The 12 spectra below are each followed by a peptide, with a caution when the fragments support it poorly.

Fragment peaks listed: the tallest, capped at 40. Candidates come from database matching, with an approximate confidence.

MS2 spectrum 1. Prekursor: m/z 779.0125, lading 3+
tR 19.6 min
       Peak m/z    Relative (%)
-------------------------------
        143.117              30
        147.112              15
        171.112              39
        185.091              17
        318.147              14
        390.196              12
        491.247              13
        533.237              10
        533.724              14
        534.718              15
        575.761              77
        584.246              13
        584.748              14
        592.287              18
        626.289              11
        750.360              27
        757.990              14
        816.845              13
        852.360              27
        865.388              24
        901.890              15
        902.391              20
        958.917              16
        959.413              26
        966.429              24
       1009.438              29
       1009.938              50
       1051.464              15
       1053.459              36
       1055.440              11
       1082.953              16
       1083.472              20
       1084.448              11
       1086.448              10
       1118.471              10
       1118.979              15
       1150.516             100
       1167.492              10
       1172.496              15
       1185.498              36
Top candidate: VAM(ox)TNVAEETTPSTDSATTNEK plus a sodium ion in place of a proton (+21.982 Da), site not determined (0.90)
Labelled peaks: y1 (147.112); y3 (390.196); y4 (491.247); y5 (592.287); y7 (750.360); y8 (865.388); y9 (966.429); y10 (1053.459); y11 (1150.516); y11^2+ (575.761); y12^2+ (626.289); y15^2+ (816.845); y16^2+ (852.360); y17^2+ (901.890); y18^2+ (958.917); y19^2+ (1009.438); y20^2+ (1082.953); y21^2+ (1118.471); b2 (171.112); b3 (318.147); b5 (533.237); b10 (1084.448); b11 (1185.498); b11-H2O (1167.492); a2 (143.117); PS internal (185.091); y17^2+ isotope (902.391); y18^2+ isotope (959.413); y19^2+ isotope (1009.938); y21^2+ isotope (1118.979)

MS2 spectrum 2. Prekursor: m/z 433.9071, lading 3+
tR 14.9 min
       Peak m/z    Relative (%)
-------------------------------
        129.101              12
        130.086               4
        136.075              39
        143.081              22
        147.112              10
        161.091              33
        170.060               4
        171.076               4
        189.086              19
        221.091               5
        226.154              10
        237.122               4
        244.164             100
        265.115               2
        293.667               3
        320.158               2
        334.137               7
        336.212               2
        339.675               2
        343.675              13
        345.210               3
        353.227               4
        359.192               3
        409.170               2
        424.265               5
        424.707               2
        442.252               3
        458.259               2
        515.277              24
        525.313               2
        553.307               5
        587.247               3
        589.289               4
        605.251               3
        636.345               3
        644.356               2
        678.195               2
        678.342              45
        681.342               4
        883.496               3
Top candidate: LNTSPDARPTVK isolated at M+1 (0.35)
Labelled peaks: y1 (147.112); y6^2+ (336.212); y8 (883.496); y8^2+ (442.252); y1-H2O (129.101); y1-NH3 (130.086)

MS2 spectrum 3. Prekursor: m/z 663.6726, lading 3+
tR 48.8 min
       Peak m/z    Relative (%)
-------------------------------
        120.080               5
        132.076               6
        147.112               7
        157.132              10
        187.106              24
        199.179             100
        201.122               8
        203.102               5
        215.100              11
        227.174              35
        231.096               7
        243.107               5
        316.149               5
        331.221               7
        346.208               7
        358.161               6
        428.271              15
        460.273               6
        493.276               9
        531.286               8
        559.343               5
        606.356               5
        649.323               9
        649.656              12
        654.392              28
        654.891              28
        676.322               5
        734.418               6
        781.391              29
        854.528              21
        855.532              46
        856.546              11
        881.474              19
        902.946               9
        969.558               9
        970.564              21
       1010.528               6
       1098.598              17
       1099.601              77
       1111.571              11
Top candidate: ALNQPIC(cam)LFGEDALDRR isolated at M+1 (0.55)
Labelled peaks: y2 (331.221); y11^2+ (676.322); y13^2+ (781.391); a2 (157.132); imm F (120.080)

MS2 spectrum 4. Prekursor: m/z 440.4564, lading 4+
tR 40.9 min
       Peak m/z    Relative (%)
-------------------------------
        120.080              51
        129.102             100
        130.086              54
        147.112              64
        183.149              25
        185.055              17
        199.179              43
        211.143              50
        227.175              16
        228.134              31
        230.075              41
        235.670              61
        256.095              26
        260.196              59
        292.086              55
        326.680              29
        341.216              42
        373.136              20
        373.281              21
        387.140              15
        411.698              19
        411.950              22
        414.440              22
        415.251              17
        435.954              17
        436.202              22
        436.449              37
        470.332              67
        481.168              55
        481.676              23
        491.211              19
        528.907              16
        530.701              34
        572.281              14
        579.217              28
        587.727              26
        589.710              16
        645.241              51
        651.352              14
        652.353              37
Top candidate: DNVTDAFEAC(cam)KPLLK plus a calcium ion in place of two protons (+37.947 Da), site not determined (0.90)
Labelled peaks: y1 (147.112); y2 (260.196); y3 (373.281); y4 (470.332); y4^2+ (235.670); y7^2+ (415.251); y9^2+ (572.281); y14^4+ (411.698); b2 (230.075); b11^2+ (645.241); y1-H2O (129.102); y1-NH3 (130.086); precursor-H2O^4+ (435.954); precursor-NH3^4+ (436.202); imm F (120.080); y14^4+ isotope (411.950); precursor-NH3^4+ isotope (436.449)

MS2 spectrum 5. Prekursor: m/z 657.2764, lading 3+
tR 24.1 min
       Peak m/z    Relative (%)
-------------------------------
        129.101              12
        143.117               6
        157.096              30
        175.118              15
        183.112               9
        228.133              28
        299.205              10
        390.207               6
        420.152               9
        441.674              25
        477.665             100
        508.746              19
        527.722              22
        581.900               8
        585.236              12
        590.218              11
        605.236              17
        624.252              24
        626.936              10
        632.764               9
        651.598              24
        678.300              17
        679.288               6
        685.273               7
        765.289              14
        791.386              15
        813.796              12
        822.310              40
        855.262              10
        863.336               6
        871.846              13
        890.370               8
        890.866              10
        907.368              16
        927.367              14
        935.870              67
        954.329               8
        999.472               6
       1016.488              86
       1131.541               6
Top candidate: VGAVNC(cam)AEDPQLC(cam)QSQR, carrying a calcium ion in place of two protons (+37.947 Da) at an undetermined site (0.90)
Labelled peaks: y1 (175.118); y3 (390.207); y5 (678.300); y6 (791.386); y8 (1016.488); y8^2+ (508.746); y11^2+ (685.273); y12^2+ (765.289); y13^2+ (822.310); y14^2+ (871.846); y15^2+ (907.368); y16^2+ (935.870); y16^3+ (624.252); b2 (157.096); b3 (228.133); b9 (954.329); y8-NH3 (999.472); y13-NH3^2+ (813.796); y14-NH3^2+ (863.336); y16-NH3^2+ (927.367); a2 (129.101); precursor-NH3^3+ (651.598)

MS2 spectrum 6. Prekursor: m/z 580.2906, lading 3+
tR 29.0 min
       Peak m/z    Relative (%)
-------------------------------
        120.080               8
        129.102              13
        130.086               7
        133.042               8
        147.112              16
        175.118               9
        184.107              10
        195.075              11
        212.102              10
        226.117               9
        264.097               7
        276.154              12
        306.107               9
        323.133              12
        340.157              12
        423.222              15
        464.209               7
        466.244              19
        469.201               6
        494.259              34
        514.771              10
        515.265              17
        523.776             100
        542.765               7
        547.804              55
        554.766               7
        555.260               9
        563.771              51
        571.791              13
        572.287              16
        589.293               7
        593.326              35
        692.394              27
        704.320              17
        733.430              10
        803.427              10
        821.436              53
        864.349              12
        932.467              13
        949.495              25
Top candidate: AAHIVAVAAAC(cam)N(deam)GDLER (0.75)
Labelled peaks: y1 (175.118); y5 (589.293); y6 (704.320); y7 (864.349); b8 (733.430); imm C(cam) (133.042)

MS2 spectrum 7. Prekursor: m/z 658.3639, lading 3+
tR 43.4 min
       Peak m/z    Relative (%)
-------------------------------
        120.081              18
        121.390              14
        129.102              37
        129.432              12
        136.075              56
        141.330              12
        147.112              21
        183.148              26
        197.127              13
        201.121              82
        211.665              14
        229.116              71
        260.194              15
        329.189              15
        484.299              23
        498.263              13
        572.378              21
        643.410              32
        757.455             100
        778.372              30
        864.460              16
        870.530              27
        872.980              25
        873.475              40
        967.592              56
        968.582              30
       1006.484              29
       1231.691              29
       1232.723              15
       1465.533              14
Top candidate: VENN(deam)GKVTYPINAVNVLK (0.75) / VEN(deam)NGKVTYPINAVNVLK (0.15)
Labelled peaks for the leading candidate: y1 (147.112); y2 (260.194); y5 (572.378); y6 (643.410); y7 (757.455); y8 (870.530); y9 (967.592); y9^2+ (484.299); y11 (1231.691); y16^2+ (872.980); b2 (229.116); b9 (1006.484); y1-H2O (129.102); y16-NH3^2+ (864.460); a2 (201.121); imm Y (136.075); y16^2+ isotope (873.475)

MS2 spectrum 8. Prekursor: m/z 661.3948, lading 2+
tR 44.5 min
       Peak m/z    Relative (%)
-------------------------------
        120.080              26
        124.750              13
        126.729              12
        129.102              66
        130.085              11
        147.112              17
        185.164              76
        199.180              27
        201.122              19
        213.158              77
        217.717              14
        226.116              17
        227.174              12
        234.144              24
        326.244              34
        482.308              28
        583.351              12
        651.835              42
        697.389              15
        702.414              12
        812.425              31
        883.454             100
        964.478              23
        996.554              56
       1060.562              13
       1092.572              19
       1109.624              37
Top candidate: LVIIAN(deam)NTPPLR (0.90) / LVIIANN(deam)TPPLR (0.10)
Too few site-determining ions to place the modification firmly.
Theoretical neutral mass: 1320.7765 Da
Labelled peaks for the leading candidate: y4 (482.308); y5 (583.351); y6 (697.389); y7 (812.425); y8 (883.454); y9 (996.554); y10 (1109.624); b2 (213.158); b3 (326.244); a2 (185.164); II-CO internal (199.180); II internal (227.174)

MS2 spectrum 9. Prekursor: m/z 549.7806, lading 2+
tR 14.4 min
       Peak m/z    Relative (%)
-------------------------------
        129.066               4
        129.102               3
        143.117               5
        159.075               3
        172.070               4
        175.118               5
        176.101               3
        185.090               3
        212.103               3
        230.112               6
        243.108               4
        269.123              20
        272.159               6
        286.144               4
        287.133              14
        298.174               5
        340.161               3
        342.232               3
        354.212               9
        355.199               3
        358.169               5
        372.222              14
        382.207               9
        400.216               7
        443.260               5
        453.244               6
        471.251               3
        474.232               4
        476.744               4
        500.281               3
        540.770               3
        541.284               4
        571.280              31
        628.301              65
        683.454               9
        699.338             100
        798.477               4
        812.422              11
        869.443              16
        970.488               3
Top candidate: GATGIAGPP(ox)GER (0.70)
Labelled peaks: y1 (175.118); y4 (474.232); y5 (571.280); y6 (628.301); y7 (699.338); y8 (812.422); y9 (869.443); y10 (970.488); b2 (129.066); b3 (230.112); b4 (287.133); b5 (400.216); b6 (471.251); y10-H2O^2+ (476.744); b3-H2O (212.103); b4-H2O (269.123); b5-H2O (382.207); b6-H2O (453.244); a5 (372.222); a6 (443.260); precursor-H2O^2+ (540.770); TG internal (159.075); TGI internal (272.159)

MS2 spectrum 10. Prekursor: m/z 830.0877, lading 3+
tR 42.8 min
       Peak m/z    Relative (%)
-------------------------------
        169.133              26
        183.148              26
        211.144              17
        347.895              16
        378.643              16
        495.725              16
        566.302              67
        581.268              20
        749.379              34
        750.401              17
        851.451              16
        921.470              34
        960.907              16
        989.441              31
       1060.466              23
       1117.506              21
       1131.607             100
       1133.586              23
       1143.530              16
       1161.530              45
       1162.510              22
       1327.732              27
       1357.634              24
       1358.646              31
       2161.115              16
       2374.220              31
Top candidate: RTGTAWGSGDATPVPLATPVNEYK (0.90)
Theoretical neutral mass: 2487.2394 Da
Specificity: one end was not made by the enzyme
Labelled peaks: y6 (749.379); y8 (921.470); y10 (1131.607); y10^2+ (566.302); y12 (1327.732); y14^2+ (750.401); b10 (989.441); b11 (1060.466); b12 (1161.530); b12^2+ (581.268); b14 (1357.634); b12-H2O (1143.530); PL-CO internal (183.148); PL internal (211.144); b14 isotope (1358.646)

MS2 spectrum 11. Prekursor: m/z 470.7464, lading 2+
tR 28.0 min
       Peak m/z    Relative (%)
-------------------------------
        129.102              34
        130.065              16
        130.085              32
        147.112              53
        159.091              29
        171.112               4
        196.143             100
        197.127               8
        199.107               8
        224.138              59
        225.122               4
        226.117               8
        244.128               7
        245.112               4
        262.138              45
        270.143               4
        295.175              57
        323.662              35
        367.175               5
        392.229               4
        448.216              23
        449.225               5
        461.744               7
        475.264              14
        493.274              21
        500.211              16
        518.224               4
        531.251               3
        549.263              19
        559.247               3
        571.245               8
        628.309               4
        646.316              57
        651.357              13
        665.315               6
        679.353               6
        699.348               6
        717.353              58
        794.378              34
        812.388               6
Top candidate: unidentified

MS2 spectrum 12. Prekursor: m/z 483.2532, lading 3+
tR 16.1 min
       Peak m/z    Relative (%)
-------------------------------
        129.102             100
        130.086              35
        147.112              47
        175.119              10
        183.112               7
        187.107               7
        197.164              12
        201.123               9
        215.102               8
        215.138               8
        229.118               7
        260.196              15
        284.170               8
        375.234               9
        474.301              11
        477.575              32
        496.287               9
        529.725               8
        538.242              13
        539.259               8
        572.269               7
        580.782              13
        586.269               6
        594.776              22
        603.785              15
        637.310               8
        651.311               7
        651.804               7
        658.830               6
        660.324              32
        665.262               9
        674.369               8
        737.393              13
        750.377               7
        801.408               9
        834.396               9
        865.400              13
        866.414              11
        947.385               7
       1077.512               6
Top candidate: KIEDKC(cam)D(cam)EILK (0.40) / KIEDKC(cam)DE(cam)ILK (0.35)
Too few site-determining ions to place the modification firmly.
Labelled peaks for the leading candidate: y1 (147.112); y2 (260.196); y5 (674.369); y6 (834.396); y8 (1077.512); y8^2+ (539.259); y9^2+ (603.785); y10^2+ (660.324); b8^2+ (538.242); b9^2+ (594.776); b10^2+ (651.311); y1-H2O (129.102); y1-NH3 (130.086); y10-NH3^2+ (651.804); b8-NH3^2+ (529.725); b9-NH3^2+ (586.269); precursor-NH3^3+ (477.575)

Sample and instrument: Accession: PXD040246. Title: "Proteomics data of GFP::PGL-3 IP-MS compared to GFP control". The sample analysed here came from Caenorhabditis elegans. The sample: material: embryos; treatment: heat stress (26 °C); extract: GFP-Trap immunoprecipitation. Protein digestion was performed with trypsin. Fragmentation: HCD; instrument: Orbitrap Exploris 480.